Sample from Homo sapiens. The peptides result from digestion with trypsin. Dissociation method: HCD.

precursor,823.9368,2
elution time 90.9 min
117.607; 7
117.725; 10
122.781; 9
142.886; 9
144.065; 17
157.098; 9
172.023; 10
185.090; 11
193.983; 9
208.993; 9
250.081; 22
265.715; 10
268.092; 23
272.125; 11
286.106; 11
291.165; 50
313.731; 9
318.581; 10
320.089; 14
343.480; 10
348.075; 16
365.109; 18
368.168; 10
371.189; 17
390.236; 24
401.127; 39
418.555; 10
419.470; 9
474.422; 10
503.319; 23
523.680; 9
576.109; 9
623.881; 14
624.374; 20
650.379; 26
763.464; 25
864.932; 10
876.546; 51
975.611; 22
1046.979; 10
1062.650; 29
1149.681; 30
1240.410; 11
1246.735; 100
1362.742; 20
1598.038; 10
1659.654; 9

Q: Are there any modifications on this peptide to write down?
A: Yes. Reportable: acetylation on the N-terminus.

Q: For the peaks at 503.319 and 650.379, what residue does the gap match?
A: Observed 147.060, residue mass 147.068, matched to phenylalanine (F).

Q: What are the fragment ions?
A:
291.17  y3
390.24  y4
503.32  y5
650.38  y6
763.46  y7
876.55  y8
975.61  y9
1062.65  y10
1149.68  y11
1246.74  y12
623.88  y12++
286.11  b2
401.13  b3
268.09  b2-H2O
144.07  a1
157.10  internal-VG
185.09  internal-PS
272.13  internal-PSS
371.19  internal-PSSV

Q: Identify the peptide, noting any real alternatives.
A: (ac)-ENDPSSVLLFLVGSK - 0.99

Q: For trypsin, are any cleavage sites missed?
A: No missed cleavages.

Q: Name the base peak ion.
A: The identity of the m/z 1246.735 peak is y12: the last 12 residues (PSSVLLFLVGSK), charge 1+.